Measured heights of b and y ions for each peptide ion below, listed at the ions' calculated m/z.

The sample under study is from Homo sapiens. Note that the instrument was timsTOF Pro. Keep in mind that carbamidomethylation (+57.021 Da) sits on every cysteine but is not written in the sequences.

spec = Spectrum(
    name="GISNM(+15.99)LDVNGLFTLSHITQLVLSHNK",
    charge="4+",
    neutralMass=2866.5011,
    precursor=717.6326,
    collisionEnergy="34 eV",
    peak_list=[(398.215, 480, "y3"), (485.247, 587, "y4"), (598.331, 440, "y5"), (632.307, 700, "b6"), (645.370, 746, "y11++"), (688.886, 60, "y12++"), (697.399, 760, "y6"), (745.428, 1000, "y13++"), (795.952, 587, "y14++"), (846.403, 400, "b8"), (869.486, 566, "y15++"), (1039.589, 400, "y9"), (1118.608, 540, "y20++")]
)

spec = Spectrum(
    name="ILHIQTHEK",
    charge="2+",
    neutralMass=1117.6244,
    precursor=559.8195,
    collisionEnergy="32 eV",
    peak_list=[(364.234, 280, "b3"), (413.214, 403, "y3"), (477.318, 475, "b4"), (514.262, 453, "y4"), (605.377, 356, "b5"), (642.321, 458, "y5"), (706.425, 360, "b6"), (755.405, 1000, "y6"), (892.464, 411, "y7"), (1005.548, 208, "y8")]
)

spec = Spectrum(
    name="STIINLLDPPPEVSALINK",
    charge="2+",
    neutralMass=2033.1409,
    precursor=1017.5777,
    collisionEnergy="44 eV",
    peak_list=[(302.171, 797, "b3"), (374.240, 880, "y3"), (415.255, 534, "b4"), (529.298, 684, "b5"), (558.361, 1000, "y5"), (642.382, 646, "b6"), (645.393, 398, "y6"), (755.466, 556, "b7"), (870.493, 699, "b8"), (1067.609, 421, "y10"), (1164.662, 707, "y11"), (1279.689, 631, "y12"), (1290.694, 241, "b12"), (1392.773, 496, "y13")]
)

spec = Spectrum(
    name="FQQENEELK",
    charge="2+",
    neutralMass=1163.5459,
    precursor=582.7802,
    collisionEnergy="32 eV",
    peak_list=[(276.134, 1000, "b2"), (518.282, 944, "y4"), (533.235, 682, "b4"), (632.325, 682, "y5"), (761.368, 804, "y6"), (889.426, 458, "y7"), (1017.485, 691, "y8")]
)

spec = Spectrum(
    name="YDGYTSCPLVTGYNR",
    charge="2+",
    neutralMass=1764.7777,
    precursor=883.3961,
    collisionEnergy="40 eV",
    peak_list=[(279.098, 56, "b2"), (336.119, 289, "b3"), (452.225, 348, "y3"), (499.182, 198, "b4"), (509.247, 159, "y4"), (600.230, 233, "b5"), (610.294, 631, "y5"), (687.262, 121, "b6"), (709.363, 333, "y6"), (822.447, 254, "y7"), (847.293, 209, "b7"), (919.500, 1000, "y8"), (944.345, 224, "b8"), (1057.430, 227, "b9"), (1079.530, 180, "y9"), (1156.498, 398, "b10"), (1166.562, 499, "y10"), (1267.610, 457, "y11")]
)

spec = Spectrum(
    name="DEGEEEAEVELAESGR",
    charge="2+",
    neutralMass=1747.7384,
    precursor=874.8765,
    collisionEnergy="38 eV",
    peak_list=[(431.141, 561, "b4"), (448.215, 495, "y4"), (519.252, 298, "y5"), (560.183, 1000, "b5"), (632.336, 697, "y6"), (689.226, 606, "b6"), (760.263, 439, "b7"), (761.379, 515, "y7"), (860.447, 384, "y8"), (889.306, 232, "b8"), (989.490, 323, "y9"), (1060.527, 414, "y10"), (1189.570, 344, "y11")]
)

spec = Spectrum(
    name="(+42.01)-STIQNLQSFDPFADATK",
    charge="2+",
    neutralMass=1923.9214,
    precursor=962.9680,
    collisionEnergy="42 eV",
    peak_list=[(319.198, 327, "y3"), (472.240, 464, "b4"), (505.262, 726, "y5"), (586.283, 235, "b5"), (699.367, 751, "b6"), (749.383, 595, "y7"), (864.410, 1000, "y8"), (914.458, 78, "b8"), (1011.478, 582, "y9"), (1098.510, 314, "y10"), (1226.569, 399, "y11"), (1453.696, 340, "y13")]
)

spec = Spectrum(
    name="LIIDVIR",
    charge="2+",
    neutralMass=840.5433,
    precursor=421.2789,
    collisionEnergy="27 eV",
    peak_list=[(288.203, 231, "y2"), (387.271, 311, "y3"), (502.298, 242, "y4"), (554.355, 79, "b5"), (615.382, 1000, "y5"), (728.466, 290, "y6")]
)

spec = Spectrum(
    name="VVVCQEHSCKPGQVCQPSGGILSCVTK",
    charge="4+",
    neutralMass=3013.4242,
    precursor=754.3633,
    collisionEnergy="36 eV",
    peak_list=[(199.144, 159, "b2"), (298.213, 273, "b3"), (347.229, 644, "y3"), (458.243, 232, "b4"), (507.260, 250, "y4"), (559.797, 452, "y11++"), (594.292, 179, "y5"), (662.810, 255, "b11++"), (707.376, 1000, "y6"), (715.344, 210, "b6"), (753.376, 169, "y14++"), (755.350, 295, "b13++"), (804.885, 116, "b14++"), (820.460, 162, "y7"), (852.403, 116, "b7"), (877.481, 341, "y8"), (884.900, 422, "b15++"), (894.443, 217, "y17++"), (934.503, 624, "y9"), (939.435, 558, "b8"), (948.929, 303, "b16++"), (958.490, 205, "y18++"), (1021.535, 533, "y10"), (1069.482, 265, "b19++"), (1097.993, 225, "b20++"), (1099.466, 144, "b9"), (1118.587, 568, "y11"), (1227.561, 164, "b10")]
)